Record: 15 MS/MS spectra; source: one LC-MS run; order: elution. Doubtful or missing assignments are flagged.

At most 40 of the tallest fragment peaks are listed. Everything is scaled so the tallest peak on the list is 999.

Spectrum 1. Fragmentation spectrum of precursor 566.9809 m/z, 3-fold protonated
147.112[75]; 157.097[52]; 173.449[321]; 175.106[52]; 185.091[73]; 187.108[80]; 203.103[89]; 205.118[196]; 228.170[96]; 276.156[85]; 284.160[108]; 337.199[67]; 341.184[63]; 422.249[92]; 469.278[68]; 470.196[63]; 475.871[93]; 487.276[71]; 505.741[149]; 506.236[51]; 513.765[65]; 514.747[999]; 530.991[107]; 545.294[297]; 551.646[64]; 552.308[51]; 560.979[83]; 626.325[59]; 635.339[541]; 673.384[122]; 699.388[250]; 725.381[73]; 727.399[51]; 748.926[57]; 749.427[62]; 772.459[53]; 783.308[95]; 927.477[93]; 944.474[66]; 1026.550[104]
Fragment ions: no ion series assigned
Sequences that fit: unassigned

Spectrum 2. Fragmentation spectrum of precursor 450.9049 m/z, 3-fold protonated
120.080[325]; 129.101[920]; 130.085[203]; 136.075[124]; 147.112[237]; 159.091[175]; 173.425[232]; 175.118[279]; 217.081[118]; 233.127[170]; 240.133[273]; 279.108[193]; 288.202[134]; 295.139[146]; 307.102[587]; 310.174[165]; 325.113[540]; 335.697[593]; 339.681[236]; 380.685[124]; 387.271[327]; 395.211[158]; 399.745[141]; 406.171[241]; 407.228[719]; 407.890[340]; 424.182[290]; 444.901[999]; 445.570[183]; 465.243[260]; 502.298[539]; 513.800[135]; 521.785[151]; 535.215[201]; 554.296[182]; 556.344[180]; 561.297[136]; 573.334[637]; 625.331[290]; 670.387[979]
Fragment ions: no ion series assigned
Sequences that fit: unknown

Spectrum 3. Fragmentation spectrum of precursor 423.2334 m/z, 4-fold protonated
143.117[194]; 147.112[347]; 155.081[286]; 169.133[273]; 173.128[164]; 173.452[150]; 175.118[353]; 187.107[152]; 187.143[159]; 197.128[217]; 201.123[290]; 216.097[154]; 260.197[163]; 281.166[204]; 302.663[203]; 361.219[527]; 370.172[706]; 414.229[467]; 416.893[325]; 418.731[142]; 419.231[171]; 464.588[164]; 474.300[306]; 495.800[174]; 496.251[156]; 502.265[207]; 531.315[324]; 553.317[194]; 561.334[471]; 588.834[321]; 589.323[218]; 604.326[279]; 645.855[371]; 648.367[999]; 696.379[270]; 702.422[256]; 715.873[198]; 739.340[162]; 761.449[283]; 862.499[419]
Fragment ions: 648.37 -> y5 | 361.22 -> y2 | 561.33 -> y4 | 862.50 -> y7 | 645.86 -> y11^2 | 175.12 -> y1 | 588.83 -> y10^2 | 474.30 -> y3 | 201.12 -> int VT | 761.45 -> y6 | 696.38 -> y12^2 | 553.32 -> y9^2 | 495.80 -> y8^2 | 173.13 -> int VT-CO | 464.59 -> y12^3 | 496.25 -> b5-H2O | 216.10 -> int TN | 418.73 -> parent-H2O^4
Sequences that fit:
1. QAVTNADKTISSIK(cm)R - 75%

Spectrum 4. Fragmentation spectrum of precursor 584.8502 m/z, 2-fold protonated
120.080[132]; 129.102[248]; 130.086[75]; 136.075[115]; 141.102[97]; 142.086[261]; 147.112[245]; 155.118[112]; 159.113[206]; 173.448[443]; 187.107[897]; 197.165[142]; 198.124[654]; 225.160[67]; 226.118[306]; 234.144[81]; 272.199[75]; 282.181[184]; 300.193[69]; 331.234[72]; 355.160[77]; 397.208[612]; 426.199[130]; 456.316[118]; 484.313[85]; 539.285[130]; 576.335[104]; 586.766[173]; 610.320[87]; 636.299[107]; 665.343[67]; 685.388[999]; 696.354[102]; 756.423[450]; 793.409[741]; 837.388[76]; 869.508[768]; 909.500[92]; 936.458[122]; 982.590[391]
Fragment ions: 685.39 -> y7 | 869.51 -> y9 | 756.42 -> y8 | 982.59 -> y10 | 226.12 -> int APG | 129.10 -> y1-H2O | 147.11 -> y1 | 159.11 -> a1 | 282.18 -> b2-H2O | 539.29 -> int PGAEAI | 426.20 -> int PGAEA | 456.32 -> a4 | 576.34 -> parent-NH3^2 | 909.50 -> b9 | 484.31 -> b4 | 355.16 -> int PGAE | 130.09 -> y1-NH3 | 272.20 -> a2 | 331.23 -> y3 | 300.19 -> b2
Sequences that fit:
1. K(cm)LLAPGAEAIK - 75%

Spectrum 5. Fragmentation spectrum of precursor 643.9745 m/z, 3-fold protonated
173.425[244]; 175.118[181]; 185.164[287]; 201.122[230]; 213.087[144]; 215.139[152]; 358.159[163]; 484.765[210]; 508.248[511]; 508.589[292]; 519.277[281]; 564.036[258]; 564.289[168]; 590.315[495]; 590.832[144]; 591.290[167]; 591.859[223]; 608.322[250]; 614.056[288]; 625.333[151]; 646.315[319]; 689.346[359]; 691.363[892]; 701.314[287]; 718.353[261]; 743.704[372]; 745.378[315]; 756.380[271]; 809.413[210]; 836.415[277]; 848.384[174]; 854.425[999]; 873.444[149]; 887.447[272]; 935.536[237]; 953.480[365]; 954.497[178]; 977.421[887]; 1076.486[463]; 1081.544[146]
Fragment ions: 854.43 -> y8 | 691.36 -> y7 | 977.42 -> b8 | 590.32 -> y6 | 1076.49 -> b9 | 701.31 -> b6 | 519.28 -> y5 | 836.42 -> y8-H2O | 848.38 -> b7
Sequences that fit:
1. K(cm)AEEQGFEVYTAAEATK - 35%

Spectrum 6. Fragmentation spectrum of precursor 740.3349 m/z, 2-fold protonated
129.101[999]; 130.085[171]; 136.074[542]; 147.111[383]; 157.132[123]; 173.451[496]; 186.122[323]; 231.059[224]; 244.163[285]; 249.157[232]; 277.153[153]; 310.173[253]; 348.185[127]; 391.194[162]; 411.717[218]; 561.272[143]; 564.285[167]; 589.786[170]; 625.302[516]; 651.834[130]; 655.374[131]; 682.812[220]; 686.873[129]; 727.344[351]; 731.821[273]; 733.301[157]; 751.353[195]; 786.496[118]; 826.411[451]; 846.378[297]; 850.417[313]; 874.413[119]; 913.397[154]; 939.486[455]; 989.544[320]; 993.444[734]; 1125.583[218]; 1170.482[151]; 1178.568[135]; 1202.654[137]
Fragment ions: no ion series assigned
Sequences that fit: unknown

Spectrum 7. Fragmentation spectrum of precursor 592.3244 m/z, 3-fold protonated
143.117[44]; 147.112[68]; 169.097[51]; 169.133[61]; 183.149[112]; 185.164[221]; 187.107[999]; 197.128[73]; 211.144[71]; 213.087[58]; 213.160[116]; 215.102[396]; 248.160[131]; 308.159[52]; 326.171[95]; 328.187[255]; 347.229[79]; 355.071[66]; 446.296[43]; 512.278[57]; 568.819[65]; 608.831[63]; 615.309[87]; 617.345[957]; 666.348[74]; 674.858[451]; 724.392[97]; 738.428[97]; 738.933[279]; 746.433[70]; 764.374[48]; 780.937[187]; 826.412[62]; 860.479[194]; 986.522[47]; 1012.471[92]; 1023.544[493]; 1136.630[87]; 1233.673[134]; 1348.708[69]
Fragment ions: 187.11 -> a2 | 617.35 -> y10^2 | 1023.54 -> y8 | 674.86 -> y11^2 | 215.10 -> b2 | 328.19 -> b3 | 185.16 -> int VL-CO | 860.48 -> y7 | 780.94 -> y13^2 | 1233.67 -> y10 | 248.16 -> y2 | 213.16 -> int VL | 183.15 -> int PI-CO | 724.39 -> y12^2 | 326.17 -> int DPI | 1136.63 -> y9 | 347.23 -> y3 | 666.35 -> y11-NH3^2 | 211.14 -> int PI | 746.43 -> y6 | 1348.71 -> y11 | 147.11 -> y1 | 568.82 -> y9^2 | 608.83 -> y10-NH3^2 | 213.09 -> int DP | 512.28 -> y8^2 | 446.30 -> y4
Sequences that fit:
1. DVLVDPIYNNK(cm)VVTK - 75%

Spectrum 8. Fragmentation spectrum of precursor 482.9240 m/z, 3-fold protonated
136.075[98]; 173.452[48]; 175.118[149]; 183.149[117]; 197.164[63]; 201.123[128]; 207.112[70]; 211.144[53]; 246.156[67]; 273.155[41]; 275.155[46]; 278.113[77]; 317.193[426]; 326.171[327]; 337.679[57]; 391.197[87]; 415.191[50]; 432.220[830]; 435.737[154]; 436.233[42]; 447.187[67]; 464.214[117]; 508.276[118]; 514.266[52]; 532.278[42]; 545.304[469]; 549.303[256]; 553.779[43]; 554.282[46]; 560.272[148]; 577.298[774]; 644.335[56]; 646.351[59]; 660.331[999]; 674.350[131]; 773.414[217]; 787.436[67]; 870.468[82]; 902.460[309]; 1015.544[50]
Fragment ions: 660.33 -> y6 | 432.22 -> y4 | 577.30 -> b4 | 545.30 -> y5 | 317.19 -> y3 | 326.17 -> int PLD | 902.46 -> b7 | 549.30 -> y10^2 | 773.41 -> y7 | 435.74 -> y8^2 | 175.12 -> y1 | 560.27 -> b4-NH3 | 674.35 -> b5 | 508.28 -> b8^2 | 464.21 -> b3 | 183.15 -> int IP-CO | 136.08 -> Y immonium | 391.20 -> int YNI | 870.47 -> y8 | 278.11 -> int YN | 447.19 -> b3-NH3 | 787.44 -> b6 | 246.16 -> y2 | 337.68 -> b5^2 | 211.14 -> int IP | 415.19 -> y4-NH3 | 1015.54 -> b8 | 554.28 -> int PLDID | 273.16 -> y5^2
Sequences that fit:
1. K(cm)YNIPLDIDAAR - 70%

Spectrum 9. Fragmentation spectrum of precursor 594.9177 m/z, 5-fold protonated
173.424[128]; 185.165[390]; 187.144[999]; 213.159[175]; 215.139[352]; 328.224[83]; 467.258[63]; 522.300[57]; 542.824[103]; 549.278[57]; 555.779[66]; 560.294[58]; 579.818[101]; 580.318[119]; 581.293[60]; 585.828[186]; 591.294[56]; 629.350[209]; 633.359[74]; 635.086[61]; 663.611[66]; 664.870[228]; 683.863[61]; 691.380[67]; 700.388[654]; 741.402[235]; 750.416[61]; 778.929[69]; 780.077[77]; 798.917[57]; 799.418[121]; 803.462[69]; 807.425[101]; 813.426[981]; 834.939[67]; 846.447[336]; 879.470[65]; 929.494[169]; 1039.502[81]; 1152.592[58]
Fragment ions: no ion series assigned
Sequences that fit: no reliable match

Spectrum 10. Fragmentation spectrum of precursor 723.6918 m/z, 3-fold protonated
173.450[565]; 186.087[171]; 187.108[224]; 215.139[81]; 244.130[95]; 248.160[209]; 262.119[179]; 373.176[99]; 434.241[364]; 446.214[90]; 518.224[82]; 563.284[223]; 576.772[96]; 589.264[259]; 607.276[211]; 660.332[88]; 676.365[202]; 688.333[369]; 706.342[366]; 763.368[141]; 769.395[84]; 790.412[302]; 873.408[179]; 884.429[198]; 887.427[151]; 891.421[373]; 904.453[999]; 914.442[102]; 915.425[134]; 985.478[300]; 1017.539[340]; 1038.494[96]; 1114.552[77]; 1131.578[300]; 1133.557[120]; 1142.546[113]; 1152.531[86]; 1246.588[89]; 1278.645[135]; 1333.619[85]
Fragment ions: 904.45 -> y7 | 891.42 -> b8 | 688.33 -> b6-H2O | 706.34 -> b6 | 434.24 -> y3 | 1017.54 -> y8 | 790.41 -> y6 | 1131.58 -> y9 | 589.26 -> b5-H2O | 563.28 -> y4 | 607.28 -> b5 | 248.16 -> y2 | 676.37 -> y5 | 873.41 -> b8-H2O | 262.12 -> int FN | 186.09 -> int GQ | 887.43 -> y7-NH3 | 763.37 -> b7 | 1278.65 -> y10 | 373.18 -> b3 | 1038.49 -> b9 | 576.77 -> b10^2 | 244.13 -> int GK(cm) | 446.21 -> b8^2 | 1152.53 -> b10 | 518.22 -> b4-H2O | 1114.55 -> y9-NH3
Sequences that fit:
1. EGK(cm)YAVGQFNINNLEWTK - 70%

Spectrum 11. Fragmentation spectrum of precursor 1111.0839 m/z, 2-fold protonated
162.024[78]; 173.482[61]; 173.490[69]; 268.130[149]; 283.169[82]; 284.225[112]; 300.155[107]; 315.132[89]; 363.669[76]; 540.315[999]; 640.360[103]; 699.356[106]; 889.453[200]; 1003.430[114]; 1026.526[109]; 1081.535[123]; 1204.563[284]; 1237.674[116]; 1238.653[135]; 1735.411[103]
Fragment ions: 540.32 -> y5 | 1237.67 -> y12 | 300.16 -> b3 | 640.36 -> b6
Sequences that fit:
1. ADIVLQVDEPGC[+58.0055]GIVIPPQAK as its M+1 isotope - 60%

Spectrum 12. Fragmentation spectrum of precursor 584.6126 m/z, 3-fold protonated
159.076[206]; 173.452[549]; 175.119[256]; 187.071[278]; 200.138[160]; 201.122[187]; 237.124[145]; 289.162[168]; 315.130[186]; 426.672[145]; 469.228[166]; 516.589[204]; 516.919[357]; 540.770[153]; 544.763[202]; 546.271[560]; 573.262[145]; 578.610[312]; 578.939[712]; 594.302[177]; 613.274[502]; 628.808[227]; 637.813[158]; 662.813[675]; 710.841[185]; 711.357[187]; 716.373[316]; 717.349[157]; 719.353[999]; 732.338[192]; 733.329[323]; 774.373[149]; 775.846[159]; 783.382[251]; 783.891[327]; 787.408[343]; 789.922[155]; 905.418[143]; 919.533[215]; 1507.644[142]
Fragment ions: 719.35 -> y13^2 | 578.94 -> parent-NH3^3 | 662.81 -> y12^2 | 546.27 -> y15^3 | 613.27 -> y11^2 | 787.41 -> y7 | 783.89 -> y14^2 isotope | 716.37 -> y6 | 578.61 -> parent-H2O^3 | 187.07 -> b2 | 175.12 -> y1 | 783.38 -> y14^2 | 159.08 -> a2 | 201.12 -> int SI | 315.13 -> b3 | 710.84 -> y13-NH3^2 | 289.16 -> y2 | 774.37 -> y14-H2O^2
Sequences that fit:
1. DAQLVAESIAGQLENR, carrying a calcium ion in place of two protons (+37.947 Da) at an undetermined site - 90%

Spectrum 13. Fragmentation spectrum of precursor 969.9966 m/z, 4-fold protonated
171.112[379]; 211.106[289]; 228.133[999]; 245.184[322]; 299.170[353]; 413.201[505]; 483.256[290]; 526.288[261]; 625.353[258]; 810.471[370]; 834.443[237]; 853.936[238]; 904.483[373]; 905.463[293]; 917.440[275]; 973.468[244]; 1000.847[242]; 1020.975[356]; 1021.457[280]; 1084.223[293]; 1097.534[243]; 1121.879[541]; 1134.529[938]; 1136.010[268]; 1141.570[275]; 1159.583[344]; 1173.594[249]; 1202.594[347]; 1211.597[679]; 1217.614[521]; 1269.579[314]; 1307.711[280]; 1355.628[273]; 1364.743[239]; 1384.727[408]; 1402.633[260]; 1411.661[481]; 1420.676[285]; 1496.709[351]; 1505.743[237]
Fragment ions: 228.13 -> b2 | 1134.53 -> b20^2 | 413.20 -> int PSLD | 1411.66 -> b26^2 | 299.17 -> b3 | 1496.71 -> b14 | 245.18 -> y2 | 1269.58 -> b12 | 211.11 -> b2-NH3 | 526.29 -> int PSLDL | 625.35 -> int PSLDLV | 1097.53 -> b10
Sequences that fit:
1. VQASQFVAEHGDQVC[+58.0055]PAKWQPGADTLKPSLDLVGLI as its M+1 isotope - 60%

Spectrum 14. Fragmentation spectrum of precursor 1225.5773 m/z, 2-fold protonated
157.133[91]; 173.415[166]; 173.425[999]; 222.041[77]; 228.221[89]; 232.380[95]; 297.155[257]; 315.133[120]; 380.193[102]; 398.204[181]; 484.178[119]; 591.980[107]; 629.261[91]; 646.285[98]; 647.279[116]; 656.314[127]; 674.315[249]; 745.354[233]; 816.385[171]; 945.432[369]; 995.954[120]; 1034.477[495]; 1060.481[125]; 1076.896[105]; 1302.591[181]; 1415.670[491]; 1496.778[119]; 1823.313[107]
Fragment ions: 1034.48 -> y10 | 1415.67 -> b13 | 297.16 -> int PAQ | 674.32 -> int PAQTFE | 398.20 -> int PAQT | 1302.59 -> b12 | 656.31 -> b6 | 1060.48 -> b10 | 315.13 -> b3
Sequences that fit:
1. QGEVLEGAM(ox)ELEIPAQTFEAAEA as its M+1 isotope - 60%

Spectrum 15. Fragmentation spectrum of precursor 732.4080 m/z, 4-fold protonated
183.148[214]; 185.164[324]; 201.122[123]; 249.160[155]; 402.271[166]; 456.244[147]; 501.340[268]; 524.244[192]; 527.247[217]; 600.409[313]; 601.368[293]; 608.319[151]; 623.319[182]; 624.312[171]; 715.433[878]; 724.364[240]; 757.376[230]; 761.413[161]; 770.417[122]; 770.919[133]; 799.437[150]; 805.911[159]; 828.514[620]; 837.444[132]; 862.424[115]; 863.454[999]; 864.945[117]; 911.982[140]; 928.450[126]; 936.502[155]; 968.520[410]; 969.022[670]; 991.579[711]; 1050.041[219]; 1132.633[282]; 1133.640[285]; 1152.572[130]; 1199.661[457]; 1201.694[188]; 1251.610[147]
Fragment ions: 863.45 -> b16^2 | 715.43 -> y7 | 991.58 -> y9 | 969.02 -> b18^2 isotope | 828.51 -> y8 | 1199.66 -> b10 | 968.52 -> b18^2 | 185.16 -> a2 | 600.41 -> y6 | 601.37 -> y11^2 | 501.34 -> y5 | 1050.04 -> b19^2 | 527.25 -> int PGSVGE | 402.27 -> y4 | 761.41 -> b14-H2O^2 | 608.32 -> b17^3 | 911.98 -> b17^2 | 770.92 -> b14^2 isotope | 201.12 -> int IS | 770.42 -> b14^2
Sequences that fit:
1. VISVLDRTK(cm)EPGSVGEPLYLDVVAALK - 35%

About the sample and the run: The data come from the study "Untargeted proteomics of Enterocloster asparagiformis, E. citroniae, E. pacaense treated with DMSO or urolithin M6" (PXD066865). Sample conditions: material: cell lysate; treatment: vehicle (DMSO); time: 4 h. The digest was prepared with trypsin. Acquisition instrument: Orbitrap Fusion.